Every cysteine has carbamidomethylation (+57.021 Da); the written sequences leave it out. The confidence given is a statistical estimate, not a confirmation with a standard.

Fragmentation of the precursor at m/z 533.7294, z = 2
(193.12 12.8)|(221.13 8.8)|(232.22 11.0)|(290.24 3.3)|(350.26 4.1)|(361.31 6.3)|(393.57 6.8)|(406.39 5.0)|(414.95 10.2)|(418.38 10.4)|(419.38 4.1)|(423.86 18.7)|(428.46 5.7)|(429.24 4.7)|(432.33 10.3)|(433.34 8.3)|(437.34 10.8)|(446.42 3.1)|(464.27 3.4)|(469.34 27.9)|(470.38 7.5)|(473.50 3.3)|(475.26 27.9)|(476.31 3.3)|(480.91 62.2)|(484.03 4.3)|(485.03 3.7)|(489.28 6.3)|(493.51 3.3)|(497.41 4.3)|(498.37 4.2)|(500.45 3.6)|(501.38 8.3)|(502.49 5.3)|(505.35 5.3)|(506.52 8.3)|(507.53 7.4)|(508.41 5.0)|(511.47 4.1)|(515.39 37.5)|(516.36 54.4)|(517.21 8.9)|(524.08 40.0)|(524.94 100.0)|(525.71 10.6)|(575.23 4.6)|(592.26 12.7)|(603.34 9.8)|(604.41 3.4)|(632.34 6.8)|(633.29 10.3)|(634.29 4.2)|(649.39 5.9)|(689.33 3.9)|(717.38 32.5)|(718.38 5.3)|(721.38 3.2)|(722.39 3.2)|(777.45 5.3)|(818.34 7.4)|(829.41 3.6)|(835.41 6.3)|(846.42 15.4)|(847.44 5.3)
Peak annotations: y2 +GR (232.22); y3 +E (361.31); y4 +N (475.26); y5 +Q (603.34); y6 +N (717.38); y7 +E (846.42); y7++ (423.86); b2 +GY (221.13); b3 +E (350.26); b4 +N (464.27); b5 +Q (592.26); b7 +NE (835.41); y7-NH3 (829.41); y7-H2O++ (414.95); b5-NH3 (575.23); b6-NH3 (689.33); b7-NH3 (818.34); a2 (193.12); parent-H2O++ (524.94); y4 isotope (476.31); y5 isotope (604.41); y6 isotope (718.38); y7 isotope (847.44)
Hits:
1. GYENQNEGR, probability 99%
Molecular formula: C42H63N15O18
Calculated monoisotopic mass: 1065.4476 Da
Mass error: -3.1 ppm
Intensity explained: 42%
Bond coverage: 6 of 8
Measured neutral mass: 1065.444 Da

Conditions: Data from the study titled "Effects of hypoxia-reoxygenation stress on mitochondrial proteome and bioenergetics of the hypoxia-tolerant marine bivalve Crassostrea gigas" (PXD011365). The biological material was derived from Magallana gigas. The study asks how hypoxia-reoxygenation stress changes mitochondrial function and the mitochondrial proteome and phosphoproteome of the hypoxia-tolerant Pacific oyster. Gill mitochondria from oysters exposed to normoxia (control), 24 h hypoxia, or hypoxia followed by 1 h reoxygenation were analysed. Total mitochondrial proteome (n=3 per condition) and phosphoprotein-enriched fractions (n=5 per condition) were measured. Conditions of this sample: material: gill mitochondria; extract: phosphoprotein-enriched mitochondrial proteins. Peptides were generated by digestion with trypsin. The fragment scans are low resolution (about ±0.5 m/z).